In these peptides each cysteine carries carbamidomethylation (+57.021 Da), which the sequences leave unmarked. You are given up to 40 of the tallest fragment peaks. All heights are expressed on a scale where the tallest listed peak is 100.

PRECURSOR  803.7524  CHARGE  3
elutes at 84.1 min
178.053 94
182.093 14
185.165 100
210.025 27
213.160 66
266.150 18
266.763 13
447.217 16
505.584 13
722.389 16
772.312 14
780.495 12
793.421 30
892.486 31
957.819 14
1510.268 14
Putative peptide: VLENSEGFRTTPSVVAFKGNEK
Confidence: tentative
Interpreted peaks: y4 at 447.217 | y6 at 722.389 | y7 at 793.421 | y8 at 892.486 | b2 at 213.160 | a2 at 185.165

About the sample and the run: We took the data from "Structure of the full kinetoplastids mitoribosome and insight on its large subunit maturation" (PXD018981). Organisms in this study: Leishmania tarentolae and Trypanosoma cruzi cruzi. Proteolytic enzyme: trypsin. Mass spectrometer Q Exactive, fragmentation HCD.